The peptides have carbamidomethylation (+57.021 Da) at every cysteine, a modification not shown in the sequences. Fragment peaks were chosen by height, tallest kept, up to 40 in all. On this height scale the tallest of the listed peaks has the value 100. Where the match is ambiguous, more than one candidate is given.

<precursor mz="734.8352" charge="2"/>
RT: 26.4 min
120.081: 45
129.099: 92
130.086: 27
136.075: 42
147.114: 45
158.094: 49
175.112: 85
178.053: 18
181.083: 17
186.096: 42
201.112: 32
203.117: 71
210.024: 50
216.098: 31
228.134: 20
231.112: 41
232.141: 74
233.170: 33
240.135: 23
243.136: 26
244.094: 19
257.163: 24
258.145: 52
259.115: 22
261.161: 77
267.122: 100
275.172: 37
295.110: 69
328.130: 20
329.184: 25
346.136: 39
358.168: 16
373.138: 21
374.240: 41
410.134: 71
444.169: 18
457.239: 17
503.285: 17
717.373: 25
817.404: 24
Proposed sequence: M[Oxidation]FDLEANEEVQK, very high
Monoisotopic mass: 1467.6552 Da; Cleavages seen: 7 of 11; Taxon: Mus musculus
Ion assignments: {"120.081": "imm F", "130.086": "y1-17", "147.114": "y1", "231.112": "b2-64", "257.163": "y2-18", "258.145": "y2-17", "275.172": "y2", "295.110": "b2", "373.138": "internal-NEE", "374.240": "y3", "410.134": "b3", "444.169": "internal-EANE", "503.285": "y4", "817.404": "y7"}

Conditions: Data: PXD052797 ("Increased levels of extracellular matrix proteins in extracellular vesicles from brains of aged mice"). The sample under study is from Mus musculus. Proteins were subjected to digestion with trypsin. Run on Q Exactive HF.